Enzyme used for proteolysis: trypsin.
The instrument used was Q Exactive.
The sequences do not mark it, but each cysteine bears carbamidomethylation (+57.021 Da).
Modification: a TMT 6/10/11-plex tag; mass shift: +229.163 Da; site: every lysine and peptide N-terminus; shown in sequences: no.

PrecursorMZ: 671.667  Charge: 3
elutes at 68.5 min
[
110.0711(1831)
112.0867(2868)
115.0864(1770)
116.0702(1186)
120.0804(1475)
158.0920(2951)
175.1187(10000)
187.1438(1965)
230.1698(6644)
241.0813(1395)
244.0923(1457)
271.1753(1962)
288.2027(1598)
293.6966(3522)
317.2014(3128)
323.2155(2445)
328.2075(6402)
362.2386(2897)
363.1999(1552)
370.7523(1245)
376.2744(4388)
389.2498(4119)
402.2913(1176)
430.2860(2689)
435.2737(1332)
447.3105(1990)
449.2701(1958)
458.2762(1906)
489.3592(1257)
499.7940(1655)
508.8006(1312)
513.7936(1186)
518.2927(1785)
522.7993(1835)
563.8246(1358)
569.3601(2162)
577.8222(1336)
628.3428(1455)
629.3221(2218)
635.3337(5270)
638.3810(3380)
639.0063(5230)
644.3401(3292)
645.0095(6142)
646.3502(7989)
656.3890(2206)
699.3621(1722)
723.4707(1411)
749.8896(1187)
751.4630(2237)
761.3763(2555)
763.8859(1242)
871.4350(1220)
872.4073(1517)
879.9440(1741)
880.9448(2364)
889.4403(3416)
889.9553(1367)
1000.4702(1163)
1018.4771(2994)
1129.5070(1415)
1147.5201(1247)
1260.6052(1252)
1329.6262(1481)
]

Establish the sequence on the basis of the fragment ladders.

The precursor is at m/z 671.667, its charge is 3+, and its neutral mass is 2011.979 Da.

y series, read from the C-terminus, beginning at water plus a proton (19.018):
y1 175.1187: +156.1009 = R
y2 288.2027: +113.0840 = L/I
y3 389.2498: +101.0471 = T
y4 518.2927: +129.0429 = E
y5 646.3502: +128.0575 = Q
y6 761.3763: +115.0261 = D
y7 889.4403: +128.0640 = Q
y8 1018.4771: +129.0368 = E
y9 1147.5201: +129.0430 = E
y10 1260.6052: +113.0851 = L/I
Between the last y ion and the whole peptide (MH+): 752.38 = a stretch of undetermined residues

b series | from N-terminus | start H+ (1.007):
b1 317.2014: +316.1941 = S with the terminal +229.16
b2 430.2860: +113.0846 = L/I

Between the cleavages of b 430.2860 and y 1260.6052, by the precursor mass: 323.10 = possibly C(+57.02) + Y (order not shown)

Together the steps give SL[323.10]LEEQDQETLR, with each open stretch written as its mass. L stands for leucine or isoleucine, which have the same mass.

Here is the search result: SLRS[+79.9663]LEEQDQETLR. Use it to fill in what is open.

323.10 Da is RS[+79.9663], whose residues add up to 323.099.
Total: 2011.978 Da calculated, 2011.979 Da from the precursor.

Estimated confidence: confident, 99%
Marked peaks:
- R-NH3 immonium, 112.0867
- y1-NH3, 158.0920
- y1, 175.1187
- cleaved tag, 230.1698
- int QD, 244.0923
- y2-NH3, 271.1753
- y2, 288.2027
- b3²⁺, 293.6966
- b1, 317.2014
- b4-H3PO4²⁺, 328.2075
- y3, 389.2498
- a2, 402.2913
- b2, 430.2860
- b6-H3PO4²⁺, 449.2701
- b7-H3PO4²⁺, 513.7936
- y4, 518.2927
- b3-NH3, 569.3601
- b8-H3PO4²⁺, 577.8222
- y5-H2O, 628.3428
- y5-NH3, 629.3221
- b9-H3PO4²⁺, 635.3337
- precursor-H3PO4³⁺, 639.0063
- y5, 646.3502
- b10-H3PO4²⁺, 699.3621
- y6, 761.3763
- b11-H3PO4²⁺, 763.8859
- y7-NH3, 872.4073
- y7, 889.4403
- y8-H2O, 1000.4702
- y8, 1018.4771
- y9-H2O, 1129.5070
- y9, 1147.5201
- y10, 1260.6052
- y11-H3PO4, 1329.6262